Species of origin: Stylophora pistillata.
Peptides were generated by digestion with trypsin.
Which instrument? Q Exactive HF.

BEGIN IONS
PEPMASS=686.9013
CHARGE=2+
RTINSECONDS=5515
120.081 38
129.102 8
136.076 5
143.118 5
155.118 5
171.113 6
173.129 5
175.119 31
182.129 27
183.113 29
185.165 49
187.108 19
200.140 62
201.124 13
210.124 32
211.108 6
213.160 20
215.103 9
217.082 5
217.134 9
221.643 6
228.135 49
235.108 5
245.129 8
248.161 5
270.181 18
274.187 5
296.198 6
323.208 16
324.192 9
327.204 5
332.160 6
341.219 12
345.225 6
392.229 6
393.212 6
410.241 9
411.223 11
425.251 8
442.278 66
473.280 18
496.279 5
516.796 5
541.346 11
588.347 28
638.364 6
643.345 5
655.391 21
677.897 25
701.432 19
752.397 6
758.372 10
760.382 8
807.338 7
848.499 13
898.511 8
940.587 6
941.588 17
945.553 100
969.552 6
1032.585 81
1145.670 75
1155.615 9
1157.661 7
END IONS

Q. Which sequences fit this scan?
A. QVISPFISQVVR [0.99]

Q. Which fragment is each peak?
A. 175.119: y(1)+, 274.187: y(2)+, 588.347: y(5)+, 701.432: y(6)+, 848.499: y(7)+, 945.553: y(8)+, 473.280: y(8)++, 1032.585: y(9)+, 516.796: y(9)++, 1145.670: y(10)+, 228.135: b(2)+, 341.219: b(3)+, 210.124: b(2)-H2O+, 211.108: b(2)-NH3+, 323.208: b(3)-H2O+, 324.192: b(3)-NH3+, 410.241: b(4)-H2O+, 411.223: b(4)-NH3+, 200.140: a(2)+, 677.897: precursor-H2O++, 173.129: int IS-CO, 183.113: int IS-H2O, 185.165: int VI-CO, 201.124: int IS, 213.160: int VI, 217.134: int PF-CO, 245.129: int PF, 327.204: int QVV, 332.160: int SPF, 120.081: imm(F)